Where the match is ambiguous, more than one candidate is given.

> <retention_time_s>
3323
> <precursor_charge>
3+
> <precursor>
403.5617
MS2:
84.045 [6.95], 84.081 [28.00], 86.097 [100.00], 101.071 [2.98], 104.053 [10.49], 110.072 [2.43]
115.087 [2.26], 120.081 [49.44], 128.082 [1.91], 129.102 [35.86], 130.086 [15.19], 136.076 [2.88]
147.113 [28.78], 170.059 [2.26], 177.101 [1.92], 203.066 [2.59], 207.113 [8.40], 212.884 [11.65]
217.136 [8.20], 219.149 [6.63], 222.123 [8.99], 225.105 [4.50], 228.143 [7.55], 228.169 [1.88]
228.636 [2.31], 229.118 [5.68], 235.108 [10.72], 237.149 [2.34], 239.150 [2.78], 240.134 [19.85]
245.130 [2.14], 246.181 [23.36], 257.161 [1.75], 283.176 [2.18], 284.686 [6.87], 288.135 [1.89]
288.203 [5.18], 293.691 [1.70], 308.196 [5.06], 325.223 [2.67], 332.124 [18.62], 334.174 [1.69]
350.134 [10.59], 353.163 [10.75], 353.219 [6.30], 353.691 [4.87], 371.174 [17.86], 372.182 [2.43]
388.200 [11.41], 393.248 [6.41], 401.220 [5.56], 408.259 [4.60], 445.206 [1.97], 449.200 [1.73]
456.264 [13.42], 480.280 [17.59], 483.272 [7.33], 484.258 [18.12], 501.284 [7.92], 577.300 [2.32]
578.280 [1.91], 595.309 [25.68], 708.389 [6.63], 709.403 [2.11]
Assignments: 147.113 -> y1 | 246.181 -> y2 | 393.248 -> y3 | 480.280 -> y4 | 595.309 -> y5 | 708.389 -> y6 | 257.161 -> b2 | 388.200 -> b3 | 501.284 -> b4 | 129.102 -> y1-H2O | 130.086 -> y1-NH3 | 228.169 -> y2-H2O | 577.300 -> y5-H2O | 578.280 -> y5-NH3 | 239.150 -> b2-H2O | 240.134 -> b2-NH3 | 120.081 -> b2-H2O++ | 371.174 -> b3-NH3 | 483.272 -> b4-H2O | 484.258 -> b4-NH3 | 101.071 -> a1 | 203.066 -> internal DS | 207.113 -> internal SF-CO | 217.136 -> internal MI-CO | 229.118 -> internal LD | 235.108 -> internal SF | 245.130 -> internal MI | 332.124 -> internal DSF-H2O | 334.174 -> internal SFV | 350.134 -> internal DSF | 449.200 -> internal DSFV | 84.045 -> immonium Q-NH3 | 84.081 -> immonium K-NH3 | 86.097 -> immonium L/I | 104.053 -> immonium M
Interpretation: QKMILDSFVK (confidence 99%)
Modifications: none; Chemical formula: C55H93N13O15S; Explained intensity: 79%; Cleavages seen: 8 of 9; From protein: Alpha-2-macroglobulin (DPMN_107739, A0A9D4K7I7); Location: 1687-1696; Measured neutral mass: 1207.663 Da

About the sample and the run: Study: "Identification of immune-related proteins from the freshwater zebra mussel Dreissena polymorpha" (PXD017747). Sampled organism(s): Dreissena polymorpha. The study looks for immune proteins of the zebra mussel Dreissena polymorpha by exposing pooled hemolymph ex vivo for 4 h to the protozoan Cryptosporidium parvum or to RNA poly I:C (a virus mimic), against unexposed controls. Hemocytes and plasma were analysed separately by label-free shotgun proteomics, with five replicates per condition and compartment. Proteolysis was carried out with trypsin. MS instrument: Q Exactive HF.